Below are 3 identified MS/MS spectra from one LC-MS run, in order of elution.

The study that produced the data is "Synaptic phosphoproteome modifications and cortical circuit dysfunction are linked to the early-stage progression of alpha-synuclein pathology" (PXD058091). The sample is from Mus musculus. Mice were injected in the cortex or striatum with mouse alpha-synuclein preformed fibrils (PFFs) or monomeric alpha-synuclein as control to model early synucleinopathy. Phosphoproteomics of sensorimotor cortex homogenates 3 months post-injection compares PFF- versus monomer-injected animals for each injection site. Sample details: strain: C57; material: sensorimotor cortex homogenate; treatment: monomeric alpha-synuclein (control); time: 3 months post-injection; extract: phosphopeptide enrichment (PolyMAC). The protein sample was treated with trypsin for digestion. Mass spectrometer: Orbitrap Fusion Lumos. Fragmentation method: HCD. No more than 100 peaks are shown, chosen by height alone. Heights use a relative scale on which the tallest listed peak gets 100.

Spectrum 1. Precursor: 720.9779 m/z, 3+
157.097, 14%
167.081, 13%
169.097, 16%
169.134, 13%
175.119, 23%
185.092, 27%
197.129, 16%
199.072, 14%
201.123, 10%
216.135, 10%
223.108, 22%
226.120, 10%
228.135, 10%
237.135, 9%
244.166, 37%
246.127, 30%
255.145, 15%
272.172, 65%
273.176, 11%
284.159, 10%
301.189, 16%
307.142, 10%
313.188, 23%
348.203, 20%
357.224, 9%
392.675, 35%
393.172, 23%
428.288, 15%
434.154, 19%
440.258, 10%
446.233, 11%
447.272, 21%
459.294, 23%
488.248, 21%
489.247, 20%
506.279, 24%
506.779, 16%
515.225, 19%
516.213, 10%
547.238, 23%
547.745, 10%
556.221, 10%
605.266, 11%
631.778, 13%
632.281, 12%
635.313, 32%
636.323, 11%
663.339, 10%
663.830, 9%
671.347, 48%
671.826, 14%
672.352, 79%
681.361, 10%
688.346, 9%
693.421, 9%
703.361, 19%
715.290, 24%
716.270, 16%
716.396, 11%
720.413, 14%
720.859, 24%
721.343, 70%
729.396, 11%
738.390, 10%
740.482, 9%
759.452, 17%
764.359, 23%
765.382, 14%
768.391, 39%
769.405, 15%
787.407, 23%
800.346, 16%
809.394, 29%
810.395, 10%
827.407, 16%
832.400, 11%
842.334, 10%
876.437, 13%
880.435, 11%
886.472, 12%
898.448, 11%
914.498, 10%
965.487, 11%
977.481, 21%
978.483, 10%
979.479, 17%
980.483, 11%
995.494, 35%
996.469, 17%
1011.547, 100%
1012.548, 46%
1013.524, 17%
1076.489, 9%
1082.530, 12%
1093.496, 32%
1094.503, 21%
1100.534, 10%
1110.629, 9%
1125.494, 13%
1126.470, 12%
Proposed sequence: C[+57.0215]IC[+57.0215]PSLSYSPASS[+79.9663]PQSSPR - 90%; C[+57.0215]IC[+57.0215]PSLSYSPAS[+79.9663]SPQSSPR - 10%
Same sequence; the site is what is uncertain.
Peaks accounted for (best match): 175.119 y(1), 272.172 y(2), 446.233 y(4), 671.347 y(6), 547.238 y(10)++, 434.154 b(3), 255.145 y(2)-NH3, 827.407 y(8)-H3PO4, 995.494 y(10)-H3PO4, 1082.530 y(11)-H3PO4, 800.346 b(7)-H2O, 246.127 a(2), 273.176 y(2) isotope

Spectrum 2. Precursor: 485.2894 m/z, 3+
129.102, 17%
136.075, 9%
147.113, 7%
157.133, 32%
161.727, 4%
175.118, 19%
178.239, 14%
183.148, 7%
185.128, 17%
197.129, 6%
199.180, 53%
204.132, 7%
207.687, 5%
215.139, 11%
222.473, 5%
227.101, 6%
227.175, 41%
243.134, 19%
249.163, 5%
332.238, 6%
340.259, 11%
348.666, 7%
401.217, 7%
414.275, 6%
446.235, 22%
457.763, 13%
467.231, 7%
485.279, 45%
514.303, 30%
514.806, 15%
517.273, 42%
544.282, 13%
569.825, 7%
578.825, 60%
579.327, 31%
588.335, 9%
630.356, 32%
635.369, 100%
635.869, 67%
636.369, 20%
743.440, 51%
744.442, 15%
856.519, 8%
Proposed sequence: ALLELLTRPGNTR - 99%
Peaks accounted for: 175.118 y(1), 544.282 y(5), 401.217 y(7)++, 457.763 y(8)++, 514.303 y(9)++, 578.825 y(10)++, 635.369 y(11)++, 185.128 b(2), 569.825 y(10)-H2O++, 157.133 a(2), 197.129 int. LT-H2O, 215.139 int. LT, 243.134 int. LE, 514.806 y(9)++ isotope, 579.327 y(10)++ isotope, 635.869 y(11)++ isotope, 636.369 y(11)++ 2nd isotope
Probably mixed in: LLLLAGVDR (2+), giving 227.175 b(2), 340.259 b(3), 446.235 y(4), 517.273 y(5), 630.356 y(6), 743.440 y(7), 856.519 y(8)

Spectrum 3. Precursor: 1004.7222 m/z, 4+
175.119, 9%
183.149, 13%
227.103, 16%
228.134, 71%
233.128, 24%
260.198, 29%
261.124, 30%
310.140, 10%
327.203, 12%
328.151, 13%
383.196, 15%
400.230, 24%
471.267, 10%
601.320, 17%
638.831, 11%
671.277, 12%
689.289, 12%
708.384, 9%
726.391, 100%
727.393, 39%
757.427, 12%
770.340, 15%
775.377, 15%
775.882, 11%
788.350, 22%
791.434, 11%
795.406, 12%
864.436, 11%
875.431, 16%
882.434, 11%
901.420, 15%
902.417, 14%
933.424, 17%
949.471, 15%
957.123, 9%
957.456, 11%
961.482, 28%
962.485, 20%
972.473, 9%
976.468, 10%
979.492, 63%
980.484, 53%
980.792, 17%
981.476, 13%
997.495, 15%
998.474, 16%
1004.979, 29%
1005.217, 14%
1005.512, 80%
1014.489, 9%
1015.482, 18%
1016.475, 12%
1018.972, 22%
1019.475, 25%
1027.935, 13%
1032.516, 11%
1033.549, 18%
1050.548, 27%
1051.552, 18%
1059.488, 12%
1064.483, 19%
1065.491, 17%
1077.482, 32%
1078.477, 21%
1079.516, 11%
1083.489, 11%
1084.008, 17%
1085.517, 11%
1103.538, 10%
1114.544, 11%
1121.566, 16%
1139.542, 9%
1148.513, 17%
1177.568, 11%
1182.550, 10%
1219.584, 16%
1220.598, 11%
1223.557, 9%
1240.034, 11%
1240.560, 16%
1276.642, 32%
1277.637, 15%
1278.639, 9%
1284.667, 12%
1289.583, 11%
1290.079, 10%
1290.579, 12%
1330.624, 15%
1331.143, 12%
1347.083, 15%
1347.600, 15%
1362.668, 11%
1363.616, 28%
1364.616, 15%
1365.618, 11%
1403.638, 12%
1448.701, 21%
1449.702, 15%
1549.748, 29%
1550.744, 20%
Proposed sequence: YPLGDGC[+57.0215]STLLADVLQTHNTVFQEHAAPSS[+79.9663]PGTAPAGR - 85%; YPLGDGC[+57.0215]STLLADVLQTHNTVFQEHAAPS[+79.9663]SPGTAPAGR - 5%
Same sequence; the site is what is uncertain.
Peaks accounted for (best match): 175.119 y(1), 400.230 y(4), 471.267 y(5), 726.391 y(8), 1077.482 y(11), 1148.513 y(12), 261.124 b(2), 1064.483 b(10), 1177.568 b(11), 1363.616 b(13), 1330.624 b(24)++, 1182.550 b(33)+++, 708.384 y(8)-H2O, 795.406 y(9)-H3PO4, 882.434 y(10)-H3PO4, 979.492 y(11)-H3PO4, 1121.566 y(13)-H3PO4, 233.128 a(2), 383.196 int. PLGD, 727.393 y(8) isotope, 1065.491 b(10) isotope, 1078.477 y(11) isotope, 1364.616 b(13) isotope, 1365.618 b(13) 2nd isotope